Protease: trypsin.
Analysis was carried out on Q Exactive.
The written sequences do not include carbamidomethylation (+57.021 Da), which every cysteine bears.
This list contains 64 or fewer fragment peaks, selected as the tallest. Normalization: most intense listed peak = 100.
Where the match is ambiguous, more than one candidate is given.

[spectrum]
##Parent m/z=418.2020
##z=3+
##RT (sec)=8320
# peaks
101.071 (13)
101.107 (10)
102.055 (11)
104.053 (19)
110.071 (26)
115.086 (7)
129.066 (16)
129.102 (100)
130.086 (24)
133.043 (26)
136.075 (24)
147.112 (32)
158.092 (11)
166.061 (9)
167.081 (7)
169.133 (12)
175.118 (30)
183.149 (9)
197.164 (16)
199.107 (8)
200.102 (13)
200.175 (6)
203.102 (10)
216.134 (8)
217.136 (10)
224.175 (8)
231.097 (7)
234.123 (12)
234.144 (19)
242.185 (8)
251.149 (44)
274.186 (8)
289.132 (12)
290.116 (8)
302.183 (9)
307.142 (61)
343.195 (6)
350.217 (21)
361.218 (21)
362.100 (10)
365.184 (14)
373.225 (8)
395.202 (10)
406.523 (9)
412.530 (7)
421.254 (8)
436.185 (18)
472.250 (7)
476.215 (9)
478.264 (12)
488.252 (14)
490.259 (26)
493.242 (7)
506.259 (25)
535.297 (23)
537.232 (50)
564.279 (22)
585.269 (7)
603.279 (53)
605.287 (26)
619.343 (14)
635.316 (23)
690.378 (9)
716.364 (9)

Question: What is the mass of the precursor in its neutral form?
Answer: (m/z − 1.00728) × 3 = 1251.584 Da.

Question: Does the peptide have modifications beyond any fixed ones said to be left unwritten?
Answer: Modifications to report: none.

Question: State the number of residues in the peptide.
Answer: 10 residues in total.

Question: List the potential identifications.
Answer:
  KLMDDLTECK | almost certain, 99%

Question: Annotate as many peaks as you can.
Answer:
ion	m/z
y1+	147.112
y2+	307.142
y3+	436.185
y4+	537.232
b2+	242.185
b3+	373.225
b4+	488.252
b5+	603.279
b6+	716.364
y1-H2O+	129.102
y1-NH3+	130.086
y2-H2O+	289.132
y2-NH3+	290.116
b2-H2O+	224.175
b5-H2O+	585.269
a1+	101.107
internal MDD	362.100
imm. E	102.055
imm. M	104.053
imm. C(cam)	133.043
Likely interfering peptide: LHVANIDESVR [z=3] - y1+ 175.118, b2+ 251.149, y2+ 274.186, b3+ 350.217, y3+ 361.218, b4+ 421.254, y4+ 490.259, b5+ 535.297, y5+ 605.287